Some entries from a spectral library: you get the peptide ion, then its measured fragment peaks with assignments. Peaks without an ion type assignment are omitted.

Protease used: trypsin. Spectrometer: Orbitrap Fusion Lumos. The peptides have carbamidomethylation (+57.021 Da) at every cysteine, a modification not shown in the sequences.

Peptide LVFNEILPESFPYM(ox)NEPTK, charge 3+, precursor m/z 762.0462
Peak: 185.165 / 0.19 a2
Peak: 199.108 / 0.10 int PT
Peak: 199.181 / 0.27 int IL-CO
Peak: 213.160 / 0.15 b2
Peak: 227.103 / 0.20 int PE
Peak: 227.176 / 0.14 int IL
Peak: 244.093 / 0.08 int NE
Peak: 296.125 / 0.30 int PES-H2O
Peak: 314.135 / 0.10 int PES
Peak: 345.214 / 0.24 y3
Peak: 357.178 / 0.14 int NEI
Peak: 391.162 / 0.09 int FNE
Peak: 461.204 / 0.06 int PESF
Peak: 466.231 / 0.14 y8-CH4SO^2+
Peak: 470.262 / 0.11 int NEIL
Peak: 490.232 / 0.11 int VFNE
Peak: 498.230 / 0.69 y8^2+
Peak: 504.247 / 0.12 int FNEI
Peak: 571.764 / 0.12 y9^2+
Peak: 586.289 / 0.07 b5-NH3
Peak: 588.300 / 0.08 y5
Peak: 603.315 / 0.29 b5
Peak: 651.246 / 0.18 int PYM(ox)NE
Peak: 699.374 / 0.15 b6-NH3
Peak: 716.399 / 0.41 b6
Peak: 728.328 / 0.19 y12^2+
Peak: 735.336 / 0.08 y6
Peak: 812.457 / 0.14 b7-NH3
Peak: 829.483 / 0.29 b7
Peak: 834.401 / 0.06 y7-CH4SO
Peak: 898.398 / 0.19 y7
Peak: 909.503 / 0.09 b8-NH3
Peak: 931.453 / 0.38 y8-CH4SO
Peak: 995.452 / 1.00 y8
Peak: 1142.520 / 0.07 y9
Peak: 1142.604 / 0.08 b10
Peak: 1229.556 / 0.08 y10
Peak: 1230.557 / 0.13 y10 isotope
Peak: 1391.644 / 0.06 y12-CH4SO
Peak: 1455.651 / 0.20 y12
Conf.: near certain, 99%

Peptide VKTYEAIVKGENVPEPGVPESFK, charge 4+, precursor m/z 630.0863
Peak: 199.108 / 0.03 int PE-CO
Peak: 227.103 / 0.06 int PE
Peak: 228.171 / 0.08 b2
Peak: 237.124 / 0.08 int TY-CO
Peak: 254.151 / 0.07 int PGV
Peak: 265.119 / 0.02 int TY
Peak: 304.159 / 0.06 y5^2+
Peak: 314.136 / 0.02 int PES
Peak: 329.219 / 0.03 b3
Peak: 381.178 / 0.02 int PEPG
Peak: 381.214 / 0.05 y3
Peak: 394.162 / 0.02 int TYE
Peak: 430.730 / 0.45 y8^2+
Peak: 465.199 / 0.03 int TYEA
Peak: 480.247 / 0.03 int PEPGV
Peak: 534.773 / 0.05 y10-H2O^2+
Peak: 589.299 / 0.03 y5-H2O
Peak: 607.310 / 0.52 y5
Peak: 621.326 / 0.05 b5
Peak: 692.364 / 0.06 b6
Peak: 706.379 / 0.06 y6
Peak: 763.400 / 0.14 y7
Peak: 805.447 / 0.10 b7
Peak: 829.445 / 0.08 b15^2+
Peak: 842.443 / 0.03 y8-H2O
Peak: 860.453 / 1.00 y8
Peak: 904.516 / 0.12 b8
Peak: 906.482 / 0.02 b17^2+
Peak: 906.984 / 0.04 b17^2+ isotope
Conf.: near certain, 99%

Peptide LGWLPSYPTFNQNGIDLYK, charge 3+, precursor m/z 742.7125
Peak: 159.092 / 1.00 immonium W
Peak: 167.082 / 0.13 int PS-H2O
Peak: 171.113 / 0.14 b2
Peak: 181.098 / 0.09 int PT-H2O
Peak: 185.092 / 0.14 int PS
Peak: 199.108 / 0.10 int PT
Peak: 244.108 / 0.20 int GW
Peak: 251.103 / 0.07 int SY
Peak: 310.177 / 0.30 y2
Peak: 330.146 / 0.27 int PSY-H2O
Peak: 348.156 / 0.14 int PSY
Peak: 357.193 / 0.96 b3
Peak: 423.262 / 0.21 y3
Peak: 442.282 / 0.21 a4
Peak: 460.221 / 0.10 int PTFN
Peak: 466.747 / 0.06 y8-H2O^2+
Peak: 470.278 / 0.22 b4
Peak: 538.289 / 0.19 y4
Peak: 588.280 / 0.10 int PTFNQ
Peak: 696.847 / 0.08 y12-NH3^2+
Peak: 697.347 / 0.08 y12-NH3^2+ isotope
Peak: 705.358 / 0.31 y12^2+
Peak: 708.395 / 0.29 y6
Peak: 789.429 / 0.09 a7
Peak: 799.414 / 0.09 b7-H2O
Peak: 817.427 / 0.22 b7
Peak: 822.437 / 0.48 y7
Peak: 870.418 / 0.10 y15-NH3^2+
Peak: 933.472 / 0.20 y8-NH3
Peak: 950.494 / 0.10 y8
Peak: 951.501 / 0.10 y8 isotope
Peak: 1047.517 / 0.10 y9-NH3
Peak: 1064.540 / 0.38 y9
Peak: 1194.580 / 0.11 y10-NH3
Peak: 1211.607 / 0.18 y10
Peak: 1312.664 / 0.09 y11
Peak: 1392.688 / 0.16 y12-NH3
Peak: 1409.709 / 0.32 y12
Conf.: near certain, 99%

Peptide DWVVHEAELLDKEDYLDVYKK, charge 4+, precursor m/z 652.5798
Peak: 171.149 / 0.12 int VV-CO
Peak: 199.144 / 0.09 int VV
Peak: 237.135 / 0.15 int VH
Peak: 244.130 / 0.07 int DK
Peak: 267.109 / 0.11 int HE
Peak: 269.174 / 0.08 y4^2+
Peak: 274.119 / 1.00 a2
Peak: 275.208 / 0.18 y2
Peak: 284.103 / 0.26 b2-H2O
Peak: 292.166 / 0.19 int YK
Peak: 302.114 / 0.64 b2
Peak: 336.203 / 0.14 int VVH
Peak: 366.178 / 0.07 int VHE
Peak: 401.183 / 0.13 b3
Peak: 438.272 / 0.28 y3
Peak: 465.246 / 0.09 int VVHE
Peak: 467.189 / 0.07 int HEAE
Peak: 537.340 / 0.27 y4
Peak: 650.843 / 0.14 y10^2+
Peak: 703.357 / 0.54 y17^3+
Peak: 708.357 / 0.17 y11^2+
Peak: 736.380 / 0.18 y18^3+
Peak: 736.714 / 0.27 y18^3+ isotope
Peak: 764.899 / 0.17 y12^2+
Peak: 765.451 / 0.17 y6
Peak: 766.352 / 0.11 b6
Peak: 769.403 / 0.37 y19^3+
Peak: 821.441 / 0.15 y13^2+
Peak: 837.391 / 0.09 b7
Peak: 840.400 / 0.21 b14^2+
Peak: 921.481 / 0.15 y15^2+
Peak: 928.514 / 0.15 y7
Peak: 966.431 / 0.27 b8
Peak: 977.497 / 0.07 y16-NH3^2+
Peak: 986.002 / 0.26 y16^2+
Peak: 1043.541 / 0.18 y8
Peak: 1054.530 / 0.16 y17^2+
Peak: 1055.033 / 0.23 y17^2+ isotope
Peak: 1079.516 / 0.17 b9
Peak: 1172.583 / 0.21 y9
Peak: 1192.598 / 0.08 b10
Peak: 1307.626 / 0.07 b11
Peak: 1415.704 / 0.06 y11
Conf.: near certain, 99%